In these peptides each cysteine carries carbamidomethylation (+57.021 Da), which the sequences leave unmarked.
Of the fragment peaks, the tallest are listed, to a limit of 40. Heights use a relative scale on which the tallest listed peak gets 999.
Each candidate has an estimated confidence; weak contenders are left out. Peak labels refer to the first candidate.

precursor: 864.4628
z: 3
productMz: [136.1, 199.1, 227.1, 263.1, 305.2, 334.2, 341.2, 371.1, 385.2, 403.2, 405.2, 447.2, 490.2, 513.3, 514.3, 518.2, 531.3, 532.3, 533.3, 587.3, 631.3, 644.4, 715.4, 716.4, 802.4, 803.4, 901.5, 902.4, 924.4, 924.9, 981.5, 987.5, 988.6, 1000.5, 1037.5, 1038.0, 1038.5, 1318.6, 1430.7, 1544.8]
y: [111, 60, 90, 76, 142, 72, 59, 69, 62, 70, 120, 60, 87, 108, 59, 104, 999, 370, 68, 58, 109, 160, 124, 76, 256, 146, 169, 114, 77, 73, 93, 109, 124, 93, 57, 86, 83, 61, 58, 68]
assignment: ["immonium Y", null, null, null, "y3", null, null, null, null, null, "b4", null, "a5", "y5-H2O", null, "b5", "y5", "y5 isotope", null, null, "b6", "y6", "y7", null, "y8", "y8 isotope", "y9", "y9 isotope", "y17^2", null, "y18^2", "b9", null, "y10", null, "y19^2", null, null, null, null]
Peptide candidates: {"AAFDLLLSRPENTYVVSAIPEGTK": "99%"}
Modifications: none
Chemical formula: C117H187N29O37
Monoisotopic mass: 2590.3643 Da
Precursor mass error: +0.9 ppm
Explained intensity: 72%
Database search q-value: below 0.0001
Source protein: GerMN domain-containing protein (Tery_1316, Q116D4)
Precursor neutral mass: 2590.367 Da
Stretches of unproven order: A1-D4, S8-R9, P10-Y14, P20-E21, G22-K24

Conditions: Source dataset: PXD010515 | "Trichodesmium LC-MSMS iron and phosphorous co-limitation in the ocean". Sampled organism(s): Trichodesmium erythraeum IMS101. The protease here was trypsin. Measured on Orbitrap Fusion. Fragments were measured at unit resolution, so match them within 0.5 m/z.